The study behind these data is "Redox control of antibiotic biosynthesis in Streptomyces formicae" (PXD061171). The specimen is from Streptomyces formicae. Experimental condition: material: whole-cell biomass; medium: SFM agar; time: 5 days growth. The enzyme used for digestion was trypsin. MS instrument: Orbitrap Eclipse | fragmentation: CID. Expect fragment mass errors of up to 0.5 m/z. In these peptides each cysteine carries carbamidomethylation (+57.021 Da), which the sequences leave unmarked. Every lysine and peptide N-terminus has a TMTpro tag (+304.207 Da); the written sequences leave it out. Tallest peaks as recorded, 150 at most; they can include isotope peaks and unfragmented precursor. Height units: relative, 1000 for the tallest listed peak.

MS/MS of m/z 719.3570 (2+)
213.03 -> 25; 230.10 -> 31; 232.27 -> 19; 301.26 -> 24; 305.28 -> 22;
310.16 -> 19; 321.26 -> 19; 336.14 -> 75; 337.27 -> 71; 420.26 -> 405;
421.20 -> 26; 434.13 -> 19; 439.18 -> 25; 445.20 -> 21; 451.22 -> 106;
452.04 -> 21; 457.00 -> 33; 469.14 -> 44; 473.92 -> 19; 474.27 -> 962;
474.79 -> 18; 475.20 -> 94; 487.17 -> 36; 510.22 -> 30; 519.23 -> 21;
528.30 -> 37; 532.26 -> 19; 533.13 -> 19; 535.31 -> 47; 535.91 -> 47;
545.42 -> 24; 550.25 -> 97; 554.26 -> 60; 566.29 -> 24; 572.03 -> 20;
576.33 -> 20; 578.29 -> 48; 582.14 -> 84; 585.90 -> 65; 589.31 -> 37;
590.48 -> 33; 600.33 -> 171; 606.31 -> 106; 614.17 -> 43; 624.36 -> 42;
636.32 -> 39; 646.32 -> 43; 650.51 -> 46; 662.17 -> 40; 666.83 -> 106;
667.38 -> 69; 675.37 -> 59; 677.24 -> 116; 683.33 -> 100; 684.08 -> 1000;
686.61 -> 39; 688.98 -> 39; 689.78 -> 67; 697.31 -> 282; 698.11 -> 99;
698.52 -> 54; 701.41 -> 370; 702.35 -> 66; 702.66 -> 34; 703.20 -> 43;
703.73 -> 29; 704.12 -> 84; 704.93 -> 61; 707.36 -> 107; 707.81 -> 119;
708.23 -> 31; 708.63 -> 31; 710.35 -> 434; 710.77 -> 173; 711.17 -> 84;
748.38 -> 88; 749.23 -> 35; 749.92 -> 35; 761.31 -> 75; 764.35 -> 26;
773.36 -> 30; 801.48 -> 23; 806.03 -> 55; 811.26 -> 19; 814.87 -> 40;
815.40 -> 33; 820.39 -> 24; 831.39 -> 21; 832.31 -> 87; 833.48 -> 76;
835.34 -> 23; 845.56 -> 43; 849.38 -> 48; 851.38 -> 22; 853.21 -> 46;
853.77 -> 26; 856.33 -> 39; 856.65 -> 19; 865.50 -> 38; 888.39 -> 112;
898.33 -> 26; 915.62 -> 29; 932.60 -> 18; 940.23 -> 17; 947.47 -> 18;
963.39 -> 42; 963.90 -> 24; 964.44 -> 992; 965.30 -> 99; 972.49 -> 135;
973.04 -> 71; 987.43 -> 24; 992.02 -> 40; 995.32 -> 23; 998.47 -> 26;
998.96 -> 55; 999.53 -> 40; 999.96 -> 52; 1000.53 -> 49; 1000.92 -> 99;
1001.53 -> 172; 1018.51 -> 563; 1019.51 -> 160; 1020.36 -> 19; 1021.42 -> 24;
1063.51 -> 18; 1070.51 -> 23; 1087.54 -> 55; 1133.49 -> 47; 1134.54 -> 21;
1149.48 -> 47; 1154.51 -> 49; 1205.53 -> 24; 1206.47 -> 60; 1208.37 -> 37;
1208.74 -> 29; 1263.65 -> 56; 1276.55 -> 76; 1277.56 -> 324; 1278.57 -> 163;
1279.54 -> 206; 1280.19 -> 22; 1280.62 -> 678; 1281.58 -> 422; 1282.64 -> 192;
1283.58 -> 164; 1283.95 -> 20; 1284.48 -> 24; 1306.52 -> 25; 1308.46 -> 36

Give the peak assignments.
474.27  y5
589.31  y6
761.31  y8
832.31  y9
1018.51  y10
420.26  b1
606.31  b2
677.24  b3
748.38  b4
849.38  b5
964.44  b6
1021.42  b7
1149.48  b8
1263.65  b10
815.40  y9-NH3
1000.53  y10-H2O
1001.53  y10-NH3
578.29  a2
710.35  prec-H2O(2+)
421.20  b1 M+1
749.23  b4 M+1
965.30  b6 M+1
1019.51  y10 M+1

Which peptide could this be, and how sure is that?
DWAATDGQGGR
Assignment confidence: high

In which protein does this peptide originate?
Polyprenol-phosphate-mannose--protein mannosyltransferase (KY5_3355, A0A291QA63), residues 322 to 332.

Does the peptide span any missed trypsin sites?
No, none.

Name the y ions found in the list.
y5, y6, y8, y9 and y10.